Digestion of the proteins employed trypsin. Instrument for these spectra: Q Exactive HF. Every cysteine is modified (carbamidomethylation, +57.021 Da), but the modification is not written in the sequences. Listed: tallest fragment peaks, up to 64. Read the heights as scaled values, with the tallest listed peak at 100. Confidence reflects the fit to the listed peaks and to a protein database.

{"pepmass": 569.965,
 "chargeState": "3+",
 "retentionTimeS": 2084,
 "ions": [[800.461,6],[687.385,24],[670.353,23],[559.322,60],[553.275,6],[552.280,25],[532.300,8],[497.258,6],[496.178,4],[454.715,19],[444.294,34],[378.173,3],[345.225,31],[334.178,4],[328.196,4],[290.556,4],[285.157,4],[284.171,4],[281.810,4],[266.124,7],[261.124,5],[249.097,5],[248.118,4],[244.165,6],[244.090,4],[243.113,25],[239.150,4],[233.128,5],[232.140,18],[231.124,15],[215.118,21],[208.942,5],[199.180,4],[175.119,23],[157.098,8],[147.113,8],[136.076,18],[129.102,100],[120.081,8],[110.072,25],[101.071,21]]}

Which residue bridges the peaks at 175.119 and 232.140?
The gap comes to 57.021. The residue that fits is glycine (G), residue mass 57.021.

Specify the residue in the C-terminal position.
Arginine, written R.

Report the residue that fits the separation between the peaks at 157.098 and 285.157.
Subtraction gives 128.059, which matches the residue mass of glutamine (Q) (128.059).

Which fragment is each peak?
y1 +R (175.119), y2 +G (232.140), y3 +I (345.225), y4 +V (444.294), y5 +D (559.322), y6 +Q (687.385), y7 +L (800.461), b2 +GV (157.098), b3 +Q (285.157), b8++ (454.715), y2-NH3 (215.118), y3-NH3 (328.196), y6-NH3 (670.353), b5-H2O (532.300), a2 (129.102), internal HQ (266.124), internal HQDD (496.178), imm. Q (101.071), imm. H (110.072)

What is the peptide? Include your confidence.
GVQKHQDDLQDVIGR
Probability correct: 0.99

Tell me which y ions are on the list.
y1, y2, y3, y4, y5, y6 and y7.

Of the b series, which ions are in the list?
b2, b3 and b8.

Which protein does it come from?
Deoxyribonuclease TATDN1 (TATDN1, Q6P1N9), residues 24 to 38.